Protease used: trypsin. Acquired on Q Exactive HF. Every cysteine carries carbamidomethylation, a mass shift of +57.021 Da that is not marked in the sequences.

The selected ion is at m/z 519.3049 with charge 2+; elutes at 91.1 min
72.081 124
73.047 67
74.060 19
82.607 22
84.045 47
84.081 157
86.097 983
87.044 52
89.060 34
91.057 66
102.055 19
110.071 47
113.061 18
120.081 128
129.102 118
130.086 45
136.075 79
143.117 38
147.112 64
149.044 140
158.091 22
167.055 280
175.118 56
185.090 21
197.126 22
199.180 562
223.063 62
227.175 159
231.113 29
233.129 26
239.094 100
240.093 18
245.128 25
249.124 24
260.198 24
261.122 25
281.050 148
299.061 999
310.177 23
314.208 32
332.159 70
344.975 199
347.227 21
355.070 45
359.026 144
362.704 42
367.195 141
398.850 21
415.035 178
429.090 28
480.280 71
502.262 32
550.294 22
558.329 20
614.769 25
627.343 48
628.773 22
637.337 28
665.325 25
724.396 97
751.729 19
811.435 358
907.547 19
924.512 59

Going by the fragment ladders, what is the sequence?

The precursor, m/z 519.3049 with charge state 2+, has neutral mass 1036.595 Da.

y ladder (C-terminus first), start = water + proton (19.018):
y1 147.112: +128.094 = K
y2 310.177: +163.065 = Y
y3 367.195: +57.018 = G
y4 480.280: +113.085 = L/I
y5 627.343: +147.063 = F
y6 724.396: +97.053 = P
y7 811.435: +87.039 = S
y8 924.512: +113.077 = L/I
Gap between the last y ion and the whole peptide (MH+): 113.09 = L/I

Take a proton (1.007) as the start and read the b series from the N-terminus:
b2 227.175: +226.168 = maybe L/I + L/I
b3 314.208: +87.033 = S
b5 558.329: +244.121 = possibly F + P, or L/I + M

Match: IISPFIGYK, calculated mass 1036.596 Da. The steps do not tell L from I, so the letters chosen there are not shown by the ladders.

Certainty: 99%
Annotated peaks:
y(1) +K: 147.11
y(2) +Y: 310.18
y(3) +G: 367.20
y(4) +I: 480.28
y(5) +F: 627.34
y(6) +P: 724.40
y(6)++: 362.70
y(7) +S: 811.44
y(8) +I: 924.51
b(2) +II: 227.18
b(3) +S: 314.21
b(5) +PF: 558.33
y(1)-H2O: 129.10
y(1)-NH3: 130.09
a(2): 199.18
int. SP: 185.09
int. PF: 245.13
int. SPF: 332.16
Imm-K-NH3: 84.08
Imm-L/I: 86.10
Imm-F: 120.08
Imm-Y: 136.08